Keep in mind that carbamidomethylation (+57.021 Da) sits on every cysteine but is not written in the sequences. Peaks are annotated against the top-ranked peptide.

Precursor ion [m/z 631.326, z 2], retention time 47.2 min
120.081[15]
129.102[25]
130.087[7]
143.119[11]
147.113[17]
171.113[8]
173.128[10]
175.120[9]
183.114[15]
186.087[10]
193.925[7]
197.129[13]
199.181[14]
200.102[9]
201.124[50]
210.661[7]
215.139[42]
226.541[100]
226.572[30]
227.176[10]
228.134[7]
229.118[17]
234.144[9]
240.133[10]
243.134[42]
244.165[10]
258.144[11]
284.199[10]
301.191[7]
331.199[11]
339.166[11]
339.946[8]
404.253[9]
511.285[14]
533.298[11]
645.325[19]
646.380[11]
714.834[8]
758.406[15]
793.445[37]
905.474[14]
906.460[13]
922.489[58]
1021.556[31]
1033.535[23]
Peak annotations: y1 +K = 147.11; y2 +P = 244.17; y3 +S = 331.20; y6 +AEN = 645.33; y7 +L = 758.41; y8 +F = 905.47; y10 +GA = 1033.54; b2 +EV = 229.12; y1-H2O = 129.10; y1-NH3 = 130.09; b4-H2O = 339.17; a2 = 201.12; a3 = 258.14; VGA internal = 228.13; imm. F = 120.08
Putative peptide: EVGAFLAENSPK - confident
Mods: none | Elemental formula: C56H88N14O19 | Backbone bonds with an ion: 7 of 11 | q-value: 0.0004 | Protein match: MI domain-containing protein (FOMPIDRAFT_1148765, S8E5C5) | Measured neutral mass: 1260.637 Da

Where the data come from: Species of origin: Fomitopsis pinicola. The protein sample was treated with trypsin for digestion. The data come from Orbitrap Exploris 480.